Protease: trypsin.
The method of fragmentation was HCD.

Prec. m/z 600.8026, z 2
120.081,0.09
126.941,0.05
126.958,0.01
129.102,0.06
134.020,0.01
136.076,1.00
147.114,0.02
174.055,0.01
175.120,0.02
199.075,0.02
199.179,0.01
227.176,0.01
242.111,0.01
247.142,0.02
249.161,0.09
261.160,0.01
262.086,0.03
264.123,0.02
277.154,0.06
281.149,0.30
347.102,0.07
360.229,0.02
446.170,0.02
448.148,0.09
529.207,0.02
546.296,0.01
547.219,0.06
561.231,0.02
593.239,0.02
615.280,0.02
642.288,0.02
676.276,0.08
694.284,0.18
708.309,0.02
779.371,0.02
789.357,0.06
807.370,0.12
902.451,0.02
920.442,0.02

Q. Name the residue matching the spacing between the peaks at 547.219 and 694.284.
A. Gap: 147.065 | Match: phenylalanine (F) | Residue mass: 147.068

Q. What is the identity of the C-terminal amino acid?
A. Valine, written V.

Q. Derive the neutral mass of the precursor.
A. 1199.591 Da, which is the difference m/z − 1.00728 multiplied by 2.

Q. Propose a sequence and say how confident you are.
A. TC(cam)ADVFILYV
Match confidence: 99%

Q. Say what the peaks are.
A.
imm F	120.081
imm Y	136.076
internal-IL-CO	199.179
internal-IL	227.176
internal-VF	247.142
internal-LY-CO	249.161
internal-FI	261.160
b2	262.086
internal-LY	277.154
y2	281.149
internal-C(cam)AD	347.102
internal-VFI	360.229
internal-C(cam)ADV	446.170
b4	448.148
b5-H2O	529.207
b5	547.219
b6-H2O	676.276
b6	694.284
a7	779.371
b7-H2O	789.357
b7	807.370
b8-H2O	902.451
b8	920.442

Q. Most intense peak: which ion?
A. The annotation at m/z 136.076 is imm Y, which stands for the immonium ion of tyrosine.

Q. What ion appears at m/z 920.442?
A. The peak at m/z 920.442 belongs to b8, i.e. the first 8 residues (TCADVFIL), charge 1+.